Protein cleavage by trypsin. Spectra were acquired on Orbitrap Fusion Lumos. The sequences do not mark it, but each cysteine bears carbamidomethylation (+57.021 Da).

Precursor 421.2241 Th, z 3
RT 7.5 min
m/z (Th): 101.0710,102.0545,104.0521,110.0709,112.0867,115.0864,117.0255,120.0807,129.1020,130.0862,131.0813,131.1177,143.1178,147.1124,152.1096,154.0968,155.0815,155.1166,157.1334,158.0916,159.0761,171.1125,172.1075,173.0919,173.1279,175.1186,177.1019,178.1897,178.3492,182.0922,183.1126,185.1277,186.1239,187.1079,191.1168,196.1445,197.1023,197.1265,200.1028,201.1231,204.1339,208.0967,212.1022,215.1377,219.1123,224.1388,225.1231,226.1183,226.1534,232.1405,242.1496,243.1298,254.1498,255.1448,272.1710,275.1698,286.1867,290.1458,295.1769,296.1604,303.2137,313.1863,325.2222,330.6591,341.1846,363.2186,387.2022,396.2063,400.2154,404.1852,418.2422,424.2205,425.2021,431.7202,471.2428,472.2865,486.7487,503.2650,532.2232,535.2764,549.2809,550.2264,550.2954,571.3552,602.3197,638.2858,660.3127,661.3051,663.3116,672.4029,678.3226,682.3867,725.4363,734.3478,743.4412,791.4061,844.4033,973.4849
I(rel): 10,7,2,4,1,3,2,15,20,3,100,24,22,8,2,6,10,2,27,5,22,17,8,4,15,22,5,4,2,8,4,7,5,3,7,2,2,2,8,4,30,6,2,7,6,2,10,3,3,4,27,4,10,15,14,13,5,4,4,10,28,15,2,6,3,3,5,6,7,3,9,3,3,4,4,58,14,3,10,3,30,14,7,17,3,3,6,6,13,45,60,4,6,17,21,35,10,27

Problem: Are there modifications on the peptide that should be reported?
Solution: No modification to report.

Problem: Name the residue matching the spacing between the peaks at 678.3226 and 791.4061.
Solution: The gap amounts to 113.0835; the matching residue is leucine or isoleucine (L/I) at residue mass 113.0841.

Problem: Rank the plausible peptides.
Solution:
1. SALQALEMDRK	99%

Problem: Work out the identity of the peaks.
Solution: 131.0813 (a2), 678.3226 (y5), 791.4061 (y6), 549.2809 (y4), 303.2137 (y2), 973.4849 (y8-NH3), 159.0761 (b2), 129.1020 (y1-H2O), 313.1863 (internal-ALQ), 486.7487 (y8-H2O^2+), 101.0710 (Imm-Q), 254.1498 (b3-H2O), 418.2422 (y3), 147.1124 (y1), 400.2154 (b4), 102.0545 (Imm-E), 396.2063 (y6^2+), 330.6591 (y5-H2O^2+), 660.3127 (y5-H2O), 286.1867 (y2-NH3), 387.2022 (y6-H2O^2+), 431.7202 (y7^2+), 130.0862 (y1-NH3), 104.0521 (Imm-M), 152.1096 (y2^2+), 112.0867 (Imm-R-NH3)